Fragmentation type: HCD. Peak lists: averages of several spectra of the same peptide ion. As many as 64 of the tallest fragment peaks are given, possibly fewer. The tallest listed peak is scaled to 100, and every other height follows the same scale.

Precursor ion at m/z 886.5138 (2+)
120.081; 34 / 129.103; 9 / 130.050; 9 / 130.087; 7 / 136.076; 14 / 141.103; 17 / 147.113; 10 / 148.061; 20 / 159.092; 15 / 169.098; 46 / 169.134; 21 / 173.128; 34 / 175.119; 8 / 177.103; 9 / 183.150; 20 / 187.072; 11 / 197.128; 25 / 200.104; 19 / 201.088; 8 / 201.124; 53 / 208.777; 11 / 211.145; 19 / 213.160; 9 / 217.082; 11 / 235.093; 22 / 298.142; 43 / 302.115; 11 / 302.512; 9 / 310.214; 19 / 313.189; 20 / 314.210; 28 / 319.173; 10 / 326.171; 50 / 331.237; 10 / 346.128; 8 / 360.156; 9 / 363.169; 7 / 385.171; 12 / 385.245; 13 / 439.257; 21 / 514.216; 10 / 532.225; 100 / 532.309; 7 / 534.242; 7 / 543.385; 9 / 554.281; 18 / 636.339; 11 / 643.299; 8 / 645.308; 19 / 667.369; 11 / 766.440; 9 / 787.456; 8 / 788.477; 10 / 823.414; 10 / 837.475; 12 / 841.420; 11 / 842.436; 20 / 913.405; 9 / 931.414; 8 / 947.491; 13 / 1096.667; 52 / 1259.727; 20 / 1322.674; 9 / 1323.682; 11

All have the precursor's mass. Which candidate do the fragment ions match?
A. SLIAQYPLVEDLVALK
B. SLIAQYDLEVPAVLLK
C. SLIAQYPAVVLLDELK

A.

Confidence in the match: near certain, 99%
Assignments:
ion	m/z
y1-H2O	129.10
y1-NH3	130.09
Imm-Y	136.08
y1	147.11
a2	173.13
b2	201.12
internal-PLV	310.21
internal-IAQ	313.19
b3	314.21
y3	331.24
internal-AQY	363.17
b4	385.25
internal-PLVE	439.26
y5	543.39
internal-PLVED	554.28
internal-PLVEDL	667.37
y7	787.46
y10	1096.67
y11	1259.73